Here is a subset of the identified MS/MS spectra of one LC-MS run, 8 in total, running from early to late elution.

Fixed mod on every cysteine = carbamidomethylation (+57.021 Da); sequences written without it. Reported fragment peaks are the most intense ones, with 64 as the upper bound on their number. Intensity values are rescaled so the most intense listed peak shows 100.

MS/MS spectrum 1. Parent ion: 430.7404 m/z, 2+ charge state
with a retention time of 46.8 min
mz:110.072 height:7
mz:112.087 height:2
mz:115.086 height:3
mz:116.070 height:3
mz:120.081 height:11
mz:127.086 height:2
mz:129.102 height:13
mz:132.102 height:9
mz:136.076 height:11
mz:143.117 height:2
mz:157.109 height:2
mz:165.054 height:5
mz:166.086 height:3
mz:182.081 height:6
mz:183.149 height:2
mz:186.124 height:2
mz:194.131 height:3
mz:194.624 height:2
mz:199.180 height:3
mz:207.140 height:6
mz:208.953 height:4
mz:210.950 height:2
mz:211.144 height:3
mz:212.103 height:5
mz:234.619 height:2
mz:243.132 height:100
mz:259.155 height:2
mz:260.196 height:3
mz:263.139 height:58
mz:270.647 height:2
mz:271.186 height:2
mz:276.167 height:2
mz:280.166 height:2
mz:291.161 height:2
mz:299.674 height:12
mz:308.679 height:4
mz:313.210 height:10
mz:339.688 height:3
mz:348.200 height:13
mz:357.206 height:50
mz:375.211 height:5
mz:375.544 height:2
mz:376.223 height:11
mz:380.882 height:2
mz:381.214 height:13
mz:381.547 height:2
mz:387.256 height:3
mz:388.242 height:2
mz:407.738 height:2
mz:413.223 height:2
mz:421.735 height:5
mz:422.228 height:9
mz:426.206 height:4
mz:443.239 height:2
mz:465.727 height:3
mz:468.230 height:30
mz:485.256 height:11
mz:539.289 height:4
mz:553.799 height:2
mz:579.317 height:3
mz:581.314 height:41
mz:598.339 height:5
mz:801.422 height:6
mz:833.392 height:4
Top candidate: RRGDLPF
Match probability: 95%
Fragment assignments:
  243.13 b4^2
  263.14 y2
  581.31 b5-NH3
  468.23 b4-NH3
  348.20 b6^2
  299.67 b5^2
  485.26 b4
  120.08 immonium F
  376.22 y3
  313.21 b2
  422.23 parent-NH3^2
  598.34 b5
  421.74 parent-H2O^2
  166.09 y1
  211.14 internal LP
  339.69 b6-NH3^2
  291.16 b5-NH3^2
  183.15 internal LP-CO
  234.62 b4-NH3^2
  112.09 immonium R-NH3

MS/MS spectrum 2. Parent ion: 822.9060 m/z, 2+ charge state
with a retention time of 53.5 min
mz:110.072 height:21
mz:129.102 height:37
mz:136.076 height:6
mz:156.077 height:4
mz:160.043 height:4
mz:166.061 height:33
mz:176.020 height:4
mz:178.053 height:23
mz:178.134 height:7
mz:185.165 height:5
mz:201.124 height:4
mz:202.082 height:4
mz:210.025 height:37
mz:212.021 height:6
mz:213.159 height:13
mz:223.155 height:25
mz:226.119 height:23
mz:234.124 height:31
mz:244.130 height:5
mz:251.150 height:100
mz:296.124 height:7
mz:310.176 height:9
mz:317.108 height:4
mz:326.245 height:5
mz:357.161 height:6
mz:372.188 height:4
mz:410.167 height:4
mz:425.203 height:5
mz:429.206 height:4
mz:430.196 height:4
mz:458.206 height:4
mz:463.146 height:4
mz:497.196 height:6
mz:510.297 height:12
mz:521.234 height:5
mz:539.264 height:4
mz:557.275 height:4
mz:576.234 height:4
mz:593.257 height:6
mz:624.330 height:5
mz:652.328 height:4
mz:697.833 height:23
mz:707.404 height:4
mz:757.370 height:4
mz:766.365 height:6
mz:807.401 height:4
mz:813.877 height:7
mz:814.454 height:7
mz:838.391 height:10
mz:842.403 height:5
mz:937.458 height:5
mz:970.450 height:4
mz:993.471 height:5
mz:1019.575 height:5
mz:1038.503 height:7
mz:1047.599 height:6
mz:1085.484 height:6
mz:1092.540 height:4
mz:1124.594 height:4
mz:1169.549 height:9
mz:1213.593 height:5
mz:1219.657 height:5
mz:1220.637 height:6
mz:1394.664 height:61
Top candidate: LHPQMTVGEVQDKY
Match probability: 99%
Fragment assignments:
  251.15 b2
  1394.66 y12
  223.16 a2
  697.83 y12^2
  226.12 internal PQ
  110.07 immonium H
  838.39 y7
  1169.55 y10
  310.18 y2
  1038.50 y9
  136.08 immonium Y
  766.37 y13^2
  357.16 internal PQM
  244.13 internal DK
  937.46 y8
  425.20 y3
  993.47 b9
  458.21 internal PQMT
  1092.54 b10
  201.12 internal TV
  557.28 internal PQMTV
  652.33 y5
  372.19 internal QDK

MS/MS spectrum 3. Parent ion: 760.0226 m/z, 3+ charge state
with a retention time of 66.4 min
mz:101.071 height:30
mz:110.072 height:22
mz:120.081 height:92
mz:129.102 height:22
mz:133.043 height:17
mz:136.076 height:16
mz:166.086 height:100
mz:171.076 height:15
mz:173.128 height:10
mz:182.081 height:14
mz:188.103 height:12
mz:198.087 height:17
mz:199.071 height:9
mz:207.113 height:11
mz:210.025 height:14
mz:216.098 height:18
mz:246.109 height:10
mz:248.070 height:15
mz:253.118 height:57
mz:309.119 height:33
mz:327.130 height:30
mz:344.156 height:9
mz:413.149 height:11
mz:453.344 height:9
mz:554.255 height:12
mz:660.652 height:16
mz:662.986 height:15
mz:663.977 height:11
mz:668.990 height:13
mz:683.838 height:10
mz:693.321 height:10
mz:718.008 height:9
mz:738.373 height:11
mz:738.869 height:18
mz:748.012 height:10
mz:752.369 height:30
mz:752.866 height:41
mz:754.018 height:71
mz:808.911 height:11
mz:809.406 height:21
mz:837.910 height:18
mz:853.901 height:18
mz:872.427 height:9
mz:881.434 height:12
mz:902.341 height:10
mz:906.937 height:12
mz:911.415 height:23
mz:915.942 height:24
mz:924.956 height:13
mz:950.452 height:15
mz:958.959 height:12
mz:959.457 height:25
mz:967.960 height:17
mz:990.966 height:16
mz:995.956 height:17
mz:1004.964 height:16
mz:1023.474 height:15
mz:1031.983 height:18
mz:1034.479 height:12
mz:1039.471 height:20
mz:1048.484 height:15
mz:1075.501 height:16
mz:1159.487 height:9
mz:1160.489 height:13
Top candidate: QSQLDTLRQGQEHIGSSCSF
Match probability: 90%
Fragment assignments:
  166.09 y1
  120.08 immonium F
  754.02 parent-H2O^3
  253.12 y2
  752.87 b13-NH3^2
  101.07 a1
  752.37 b13-H2O^2
  327.13 b3-NH3
  959.46 y17-H2O^2 iso1
  911.42 y16^2
  110.07 immonium H
  809.41 b14-NH3^2
  216.10 b2
  1031.98 y18^2
  853.90 y15^2
  837.91 b15-NH3^2
  198.09 b2-H2O
  133.04 immonium C(cam)
  967.96 y17^2
  1075.50 y19^2
  1004.96 b18-NH3^2
  1023.47 y18-NH3^2
  1048.48 b19-NH3^2
  248.07 internal SC
  554.26 b5-H2O
  881.43 b16-NH3^2
  958.96 y17-H2O^2
  188.10 a2
  808.91 b14-H2O^2
  413.15 y3
  683.84 b12-H2O^2
  199.07 b2-NH3
  344.16 b3

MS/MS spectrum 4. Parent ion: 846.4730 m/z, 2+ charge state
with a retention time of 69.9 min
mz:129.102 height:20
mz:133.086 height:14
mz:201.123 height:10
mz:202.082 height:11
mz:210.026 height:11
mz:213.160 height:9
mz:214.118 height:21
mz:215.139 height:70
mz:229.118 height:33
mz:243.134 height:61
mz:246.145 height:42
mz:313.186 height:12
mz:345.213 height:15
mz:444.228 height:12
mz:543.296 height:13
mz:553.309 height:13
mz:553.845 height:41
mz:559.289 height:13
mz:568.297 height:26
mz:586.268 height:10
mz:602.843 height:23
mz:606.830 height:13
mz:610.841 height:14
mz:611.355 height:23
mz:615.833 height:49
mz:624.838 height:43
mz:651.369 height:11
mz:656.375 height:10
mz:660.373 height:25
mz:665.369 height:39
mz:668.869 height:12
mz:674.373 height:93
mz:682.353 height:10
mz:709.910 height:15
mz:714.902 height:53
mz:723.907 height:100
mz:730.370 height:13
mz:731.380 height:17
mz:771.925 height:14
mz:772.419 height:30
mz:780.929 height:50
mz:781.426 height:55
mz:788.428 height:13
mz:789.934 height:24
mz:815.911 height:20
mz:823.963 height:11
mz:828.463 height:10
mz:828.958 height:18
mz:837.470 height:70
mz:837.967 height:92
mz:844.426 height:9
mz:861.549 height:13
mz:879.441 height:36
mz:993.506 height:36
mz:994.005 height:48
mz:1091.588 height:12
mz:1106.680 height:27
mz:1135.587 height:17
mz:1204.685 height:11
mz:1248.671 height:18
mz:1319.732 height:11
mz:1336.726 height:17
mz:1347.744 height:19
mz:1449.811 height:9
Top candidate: EIIDDHRAGKIVVNL
Match probability: 98%
Fragment assignments:
  723.91 b13^2
  674.37 b12^2
  837.97 parent-NH3^2
  837.47 parent-H2O^2
  215.14 a2
  243.13 b2
  781.43 b14^2 iso1
  714.90 b13-H2O^2
  780.93 b14^2
  615.83 b11-H2O^2
  624.84 b11^2
  246.15 y2
  553.85 y10^2
  665.37 b12-H2O^2
  879.44 b7
  229.12 y2-NH3
  772.42 b14-NH3^2
  1106.68 y10
  568.30 b10^2
  602.84 y11-NH3^2
  611.36 y11^2
  214.12 internal VN
  1347.74 b12
  1248.67 b11
  1135.59 b10
  1336.73 y12
  345.21 y3
  771.93 b14-H2O^2
  559.29 b10-H2O^2
  668.87 y12^2
  313.19 internal VVN
  1204.69 y11-NH3
  586.27 b5
  213.16 internal IV
  1449.81 y13

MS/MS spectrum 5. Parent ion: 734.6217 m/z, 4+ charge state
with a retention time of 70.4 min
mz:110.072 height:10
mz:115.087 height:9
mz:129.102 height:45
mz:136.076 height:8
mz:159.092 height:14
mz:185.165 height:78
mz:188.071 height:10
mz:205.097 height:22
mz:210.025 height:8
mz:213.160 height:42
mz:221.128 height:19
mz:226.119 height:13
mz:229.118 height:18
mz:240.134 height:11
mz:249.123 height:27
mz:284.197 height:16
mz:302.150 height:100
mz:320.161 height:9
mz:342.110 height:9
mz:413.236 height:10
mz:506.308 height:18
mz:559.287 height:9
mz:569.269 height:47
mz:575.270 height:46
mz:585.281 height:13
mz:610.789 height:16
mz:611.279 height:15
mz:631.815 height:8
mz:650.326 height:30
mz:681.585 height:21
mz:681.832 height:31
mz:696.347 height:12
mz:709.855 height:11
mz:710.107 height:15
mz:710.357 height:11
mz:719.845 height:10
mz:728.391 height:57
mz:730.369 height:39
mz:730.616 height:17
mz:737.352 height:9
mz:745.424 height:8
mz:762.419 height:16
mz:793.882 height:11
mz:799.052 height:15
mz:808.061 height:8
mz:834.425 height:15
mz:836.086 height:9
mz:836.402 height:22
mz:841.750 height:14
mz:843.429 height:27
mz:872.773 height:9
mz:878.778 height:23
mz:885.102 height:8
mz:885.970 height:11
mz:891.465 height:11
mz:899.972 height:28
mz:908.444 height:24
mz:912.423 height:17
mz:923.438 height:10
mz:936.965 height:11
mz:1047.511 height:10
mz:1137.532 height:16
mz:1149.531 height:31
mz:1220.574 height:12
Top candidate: VIAEKGLVCEERDVSLPQSEHKEPW
Match probability: 90%
Fragment assignments:
  302.15 y2
  185.17 a2
  569.27 y9^2
  213.16 b2
  730.37 parent-NH3^4
  681.83 y23^4 iso1
  899.97 b16^2
  843.43 b15^2
  908.44 y23^3
  878.78 b23^3
  205.10 y1
  681.59 y23^4
  730.62 parent-NH3^4 iso1
  912.42 y7
  284.20 b3
  1137.53 y9
  834.43 b15-H2O^2
  799.05 y20^3
  159.09 immonium W
  841.75 y21^3
  226.12 internal PQ
  696.35 y5
  710.36 y12-H2O^2 iso1
  709.86 y12-H2O^2
  891.47 b16-NH3^2
  110.07 immonium H
  413.24 b4
  559.29 y4

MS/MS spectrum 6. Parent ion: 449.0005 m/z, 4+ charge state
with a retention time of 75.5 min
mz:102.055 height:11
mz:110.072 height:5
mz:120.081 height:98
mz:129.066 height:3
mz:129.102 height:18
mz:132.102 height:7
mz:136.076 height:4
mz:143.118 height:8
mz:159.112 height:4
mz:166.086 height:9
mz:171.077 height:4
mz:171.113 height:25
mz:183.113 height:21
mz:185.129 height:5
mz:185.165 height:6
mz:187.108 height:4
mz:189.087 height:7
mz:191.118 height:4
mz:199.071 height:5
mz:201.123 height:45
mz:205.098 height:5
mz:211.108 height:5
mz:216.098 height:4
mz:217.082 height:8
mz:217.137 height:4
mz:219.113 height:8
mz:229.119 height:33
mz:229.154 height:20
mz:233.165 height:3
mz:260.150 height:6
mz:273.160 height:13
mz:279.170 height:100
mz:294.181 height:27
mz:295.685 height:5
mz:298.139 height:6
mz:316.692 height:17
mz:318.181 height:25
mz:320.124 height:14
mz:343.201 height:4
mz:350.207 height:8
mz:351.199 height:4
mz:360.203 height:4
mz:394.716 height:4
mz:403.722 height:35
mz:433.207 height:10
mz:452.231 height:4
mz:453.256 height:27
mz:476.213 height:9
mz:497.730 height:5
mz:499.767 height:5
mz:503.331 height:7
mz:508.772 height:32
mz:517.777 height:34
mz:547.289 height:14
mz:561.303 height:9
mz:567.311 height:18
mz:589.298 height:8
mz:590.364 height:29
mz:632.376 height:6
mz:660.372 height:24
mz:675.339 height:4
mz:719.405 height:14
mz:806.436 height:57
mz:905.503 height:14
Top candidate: VKDGFLVEVSESSRKL
Match probability: 99%
Fragment assignments:
  120.08 immonium F
  806.44 y7
  201.12 internal VE-CO
  403.72 y7^2
  517.78 y9^2
  229.12 internal VE
  508.77 y9-H2O^2
  590.36 y5
  453.26 y8^2
  318.18 internal GFL
  660.37 b6
  567.31 y10^2
  320.12 internal DGF
  547.29 b5
  719.41 y6
  905.50 y8
  102.06 immonium E
  433.21 internal DGFL
  217.08 internal SE
  132.10 y1
  189.09 internal SE-CO
  503.33 y4
  632.38 a6
  199.07 internal SE-H2O
  295.69 y5^2
  205.10 internal GF
  211.11 internal VE-H2O
  343.20 b3
  159.11 internal VS-CO
  360.20 y6^2
  351.20 y6-H2O^2
  394.72 y7-H2O^2
  187.11 internal VS

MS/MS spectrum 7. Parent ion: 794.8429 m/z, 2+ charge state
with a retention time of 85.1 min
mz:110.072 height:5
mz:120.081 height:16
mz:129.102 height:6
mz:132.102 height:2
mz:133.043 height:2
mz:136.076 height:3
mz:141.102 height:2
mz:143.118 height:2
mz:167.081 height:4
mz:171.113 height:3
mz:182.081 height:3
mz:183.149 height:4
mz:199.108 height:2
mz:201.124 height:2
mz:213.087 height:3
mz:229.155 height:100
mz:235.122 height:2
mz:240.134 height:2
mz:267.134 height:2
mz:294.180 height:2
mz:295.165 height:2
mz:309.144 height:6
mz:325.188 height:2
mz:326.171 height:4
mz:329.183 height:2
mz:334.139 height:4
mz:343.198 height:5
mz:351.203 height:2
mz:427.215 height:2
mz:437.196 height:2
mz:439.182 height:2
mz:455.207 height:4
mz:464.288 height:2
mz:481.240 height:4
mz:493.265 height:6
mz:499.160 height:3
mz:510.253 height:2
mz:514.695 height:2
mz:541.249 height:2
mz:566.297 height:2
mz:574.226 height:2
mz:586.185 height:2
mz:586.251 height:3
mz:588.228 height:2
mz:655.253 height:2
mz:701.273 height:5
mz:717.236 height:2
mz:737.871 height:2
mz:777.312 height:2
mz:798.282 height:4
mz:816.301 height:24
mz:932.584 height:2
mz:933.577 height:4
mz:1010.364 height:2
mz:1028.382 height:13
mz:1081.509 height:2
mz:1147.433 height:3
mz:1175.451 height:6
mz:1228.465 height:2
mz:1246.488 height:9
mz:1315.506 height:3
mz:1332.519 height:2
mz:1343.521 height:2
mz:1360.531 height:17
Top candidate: VMSHMDDPDFANPL
Match probability: 99%
Fragment assignments:
  229.16 y2
  816.30 b7
  1360.53 b12
  120.08 immonium F
  1028.38 b9
  1246.49 b11
  1175.45 b10
  343.20 y3
  110.07 immonium H
  701.27 b6
  334.14 internal DFA
  326.17 y3-NH3
  455.21 b4
  213.09 internal DP
  586.25 b5
  499.16 internal HMDD
  588.23 b10^2
  325.19 y3-H2O
  514.70 b9^2
  427.22 a4
  1010.36 b9-H2O
  437.20 b4-H2O
  132.10 y1

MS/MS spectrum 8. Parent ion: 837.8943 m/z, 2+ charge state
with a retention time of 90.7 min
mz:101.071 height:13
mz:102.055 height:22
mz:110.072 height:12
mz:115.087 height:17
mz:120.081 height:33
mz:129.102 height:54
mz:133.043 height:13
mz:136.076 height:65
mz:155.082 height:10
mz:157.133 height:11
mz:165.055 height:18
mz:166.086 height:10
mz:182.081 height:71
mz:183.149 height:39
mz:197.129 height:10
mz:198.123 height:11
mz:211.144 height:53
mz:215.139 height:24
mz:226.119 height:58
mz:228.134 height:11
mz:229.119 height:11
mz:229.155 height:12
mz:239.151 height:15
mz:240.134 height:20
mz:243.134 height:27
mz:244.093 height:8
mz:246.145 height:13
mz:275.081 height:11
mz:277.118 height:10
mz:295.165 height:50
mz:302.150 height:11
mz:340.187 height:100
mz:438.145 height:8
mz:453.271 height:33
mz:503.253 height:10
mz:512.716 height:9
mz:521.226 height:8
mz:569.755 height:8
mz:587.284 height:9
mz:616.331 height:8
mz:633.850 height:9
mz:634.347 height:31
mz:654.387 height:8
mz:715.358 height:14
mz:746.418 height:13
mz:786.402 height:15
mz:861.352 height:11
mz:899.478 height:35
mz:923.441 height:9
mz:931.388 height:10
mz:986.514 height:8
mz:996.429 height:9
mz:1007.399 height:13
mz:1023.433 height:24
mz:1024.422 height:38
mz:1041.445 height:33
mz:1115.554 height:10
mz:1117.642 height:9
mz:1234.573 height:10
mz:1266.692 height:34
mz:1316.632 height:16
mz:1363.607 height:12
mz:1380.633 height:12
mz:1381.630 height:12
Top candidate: QKFEACNYPLELY
Match probability: 90%
Fragment assignments:
  340.19 internal PLE
  182.08 y1
  136.08 immonium Y
  295.17 y2
  1024.42 b8-NH3
  120.08 immonium F
  453.27 internal PLEL
  1041.45 b8
  634.35 y5
  1023.43 b8-H2O
  102.06 immonium E
  240.13 b2-NH3
  239.15 b2-H2O
  101.07 a1
  133.04 immonium C(cam)
  1363.61 b11-NH3
  1381.63 b11 iso1
  1380.63 b11
  861.35 b7-NH3
  1234.57 b10-NH3
  503.25 internal YPLE
  512.72 b8-NH3^2
  587.28 b5-NH3
  616.33 y5-H2O
  521.23 b8^2
  438.15 internal CNY
  569.76 b9^2

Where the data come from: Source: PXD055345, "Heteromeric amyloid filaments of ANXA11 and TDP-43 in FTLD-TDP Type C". The sample was taken from Homo sapiens. Sample conditions: material: prefrontal cortex, sarkosyl-insoluble filament extract; clinical group: FTLD-TDP type C; extract: sarkosyl-insoluble, chymotrypsin digest; fraction: 3. Digestion protease: chymotrypsin. Acquired on Q Exactive Plus with HCD.